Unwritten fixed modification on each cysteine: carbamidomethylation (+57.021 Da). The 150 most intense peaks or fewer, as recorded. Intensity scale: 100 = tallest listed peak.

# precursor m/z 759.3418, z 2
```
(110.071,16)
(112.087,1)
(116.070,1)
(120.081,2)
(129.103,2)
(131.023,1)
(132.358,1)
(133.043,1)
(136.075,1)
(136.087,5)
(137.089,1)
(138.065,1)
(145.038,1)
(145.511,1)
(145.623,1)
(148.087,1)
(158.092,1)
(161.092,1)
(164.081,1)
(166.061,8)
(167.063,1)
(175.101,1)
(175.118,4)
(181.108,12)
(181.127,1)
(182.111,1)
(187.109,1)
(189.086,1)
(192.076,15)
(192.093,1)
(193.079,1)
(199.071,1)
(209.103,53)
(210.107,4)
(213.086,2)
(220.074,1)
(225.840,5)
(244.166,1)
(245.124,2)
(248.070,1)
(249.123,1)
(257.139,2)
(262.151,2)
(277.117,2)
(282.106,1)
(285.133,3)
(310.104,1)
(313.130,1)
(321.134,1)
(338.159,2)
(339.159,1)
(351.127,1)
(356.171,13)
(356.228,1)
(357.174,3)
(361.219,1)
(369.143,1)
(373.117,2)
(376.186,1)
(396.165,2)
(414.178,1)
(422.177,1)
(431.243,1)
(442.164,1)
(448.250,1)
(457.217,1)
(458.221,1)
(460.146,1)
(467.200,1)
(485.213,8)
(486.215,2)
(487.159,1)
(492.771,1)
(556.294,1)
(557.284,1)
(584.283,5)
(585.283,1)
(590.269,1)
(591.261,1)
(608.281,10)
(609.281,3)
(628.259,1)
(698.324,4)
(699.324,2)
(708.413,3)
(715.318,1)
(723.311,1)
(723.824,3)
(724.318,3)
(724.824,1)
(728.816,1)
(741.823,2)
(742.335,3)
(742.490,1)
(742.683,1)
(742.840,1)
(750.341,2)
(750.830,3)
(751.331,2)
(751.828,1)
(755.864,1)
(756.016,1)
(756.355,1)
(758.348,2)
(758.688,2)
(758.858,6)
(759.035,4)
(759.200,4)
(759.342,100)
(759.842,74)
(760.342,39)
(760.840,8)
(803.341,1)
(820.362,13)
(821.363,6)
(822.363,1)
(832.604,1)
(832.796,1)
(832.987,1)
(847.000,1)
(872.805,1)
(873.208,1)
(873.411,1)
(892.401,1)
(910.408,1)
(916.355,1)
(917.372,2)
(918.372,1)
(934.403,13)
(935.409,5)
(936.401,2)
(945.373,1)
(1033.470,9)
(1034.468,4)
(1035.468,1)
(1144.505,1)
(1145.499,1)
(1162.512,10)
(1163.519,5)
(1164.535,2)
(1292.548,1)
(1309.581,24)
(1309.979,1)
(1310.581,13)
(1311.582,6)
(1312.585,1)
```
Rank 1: AHFEVNPDCSVSR - near certain
Modifications: only the fixed ones
Chemical formula: C63H96N20O22S
Monoisotopic mass: 1516.6729 Da
Mass error: -2.5 ppm
Intensity explained: 83%
Bonds covered: 12 of 12
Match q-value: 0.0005
Protein: AT-rich interactive domain-containing protein 2 (ARID2, Q68CP9)
Protein's organism: Homo sapiens
Specificity: one end was not made by the enzyme
Fragment ions:
175.118  y1+
262.151  y2+
361.219  y3+
448.250  y4+
608.281  y5+
723.311  y6+
820.362  y7+
934.403  y8+
1033.470  y9+
1162.512  y10+
1309.581  y11+
723.824  y12++
209.103  b2+
356.171  b3+
485.213  b4+
584.283  b5+
698.324  b6+
910.408  b8+
158.092  y1-NH3+
245.124  y2-NH3+
590.269  y5-H2O+
803.341  y7-NH3+
917.372  y8-NH3+
1144.505  y10-H2O+
1292.548  y11-NH3+
338.159  b3-H2O+
467.200  b4-H2O+
892.401  b8-H2O+
181.108  a2+
457.217  a4+
750.341  p-H2O++
750.830  p-NH3++
759.342  p++
187.109  SV internal
213.086  PD internal
220.074  CS-CO internal
248.070  CS internal
249.123  FE-CO internal
257.139  HF-CO internal
277.117  FE internal
285.133  HF internal
373.117  PDC internal
376.186  FEV internal
396.165  HFE-H2O internal
414.178  HFE internal
460.146  PDCS internal
487.159  NPDC internal
110.071  imm. H
112.087  imm. R-NH3
120.081  imm. F
133.043  imm. C(cam)
182.111  a2+ iso1
210.107  b2+ iso1
357.174  b3+ iso1
486.215  b4+ iso1
585.283  b5+ iso1
609.281  y5+ iso1
699.324  b6+ iso1
751.331  p-NH3++ iso1
751.828  p-NH3++ iso2
759.842  p++ iso1
760.342  p++ iso2
760.840  p++ iso3
821.363  y7+ iso1
822.363  y7+ iso2
918.372  y8-NH3+ iso1
935.409  y8+ iso1
1034.468  y9+ iso1
1035.468  y9+ iso2
1145.499  y10-H2O+ iso1
1163.519  y10+ iso1
1310.581  y11+ iso1
1311.582  y11+ iso2
1312.585  y11+ iso3

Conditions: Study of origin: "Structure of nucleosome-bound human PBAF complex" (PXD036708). The material is from Homo sapiens. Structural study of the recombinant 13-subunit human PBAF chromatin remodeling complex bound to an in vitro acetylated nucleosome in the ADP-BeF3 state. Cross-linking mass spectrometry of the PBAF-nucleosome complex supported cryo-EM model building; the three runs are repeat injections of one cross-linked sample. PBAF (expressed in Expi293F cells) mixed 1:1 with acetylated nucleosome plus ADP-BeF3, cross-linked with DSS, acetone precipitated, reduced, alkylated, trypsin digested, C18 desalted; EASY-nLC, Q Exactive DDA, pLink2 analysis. Conditions of this sample: strain: Expi293F; material: purified recombinant PBAF complex bound to acetylated nucleosome; treatment: DSS cross-linking with ADP-BeF3. The protein sample was treated with trypsin for digestion. Mass spectrometer Q Exactive, fragmentation HCD.